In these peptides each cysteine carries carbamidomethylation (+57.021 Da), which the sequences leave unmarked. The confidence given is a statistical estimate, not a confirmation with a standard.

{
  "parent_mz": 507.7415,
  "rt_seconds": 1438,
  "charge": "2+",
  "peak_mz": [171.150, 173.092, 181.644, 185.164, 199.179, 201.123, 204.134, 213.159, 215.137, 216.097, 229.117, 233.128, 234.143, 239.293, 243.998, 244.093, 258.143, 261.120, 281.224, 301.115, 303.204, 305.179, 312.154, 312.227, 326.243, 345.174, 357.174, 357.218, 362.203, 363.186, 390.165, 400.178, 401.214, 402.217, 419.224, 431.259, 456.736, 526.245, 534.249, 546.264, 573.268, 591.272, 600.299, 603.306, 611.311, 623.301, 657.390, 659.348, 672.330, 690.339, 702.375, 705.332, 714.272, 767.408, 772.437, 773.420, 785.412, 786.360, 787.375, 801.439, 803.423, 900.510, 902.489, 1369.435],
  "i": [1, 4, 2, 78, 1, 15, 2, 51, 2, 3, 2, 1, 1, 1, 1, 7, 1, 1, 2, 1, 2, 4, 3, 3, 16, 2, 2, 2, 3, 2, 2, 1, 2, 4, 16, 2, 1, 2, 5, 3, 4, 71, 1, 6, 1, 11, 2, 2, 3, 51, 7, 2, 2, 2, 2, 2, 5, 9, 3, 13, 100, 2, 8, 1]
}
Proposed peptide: DIYPYESK (fairly high)
Formula: C47H67N9O16; Theoretical neutral mass: 1013.4706 Da; Explained intensity: 8%; Bonds covered: 5 of 7; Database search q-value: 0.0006; Protein: Bromodomain-containing factor 1 (BDF1, P35817); Position in protein: 300-307; Organism: Saccharomyces cerevisiae; Observed mass: 1013.468 Da; Order not fixed by the main ion series: D1-I2, S7-K8
Interpreted peaks: 201.123 -> a2 | 229.117 -> b2 | 234.143 -> y2 | 312.154 -> y5++ | 345.174 -> y3-H2O | 363.186 -> y3 | 526.245 -> y4 | 623.301 -> y5 | 786.360 -> y6

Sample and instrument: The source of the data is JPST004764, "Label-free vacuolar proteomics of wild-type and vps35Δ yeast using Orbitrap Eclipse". The biological source of the sample is Saccharomyces cerevisiae. Sample details: strain: BY4741; material: isolated vacuoles; genotype: wild type; time: stationary phase. Peptides were produced with trypsin as the protease. MS instrument: Orbitrap Eclipse | fragmentation: HCD.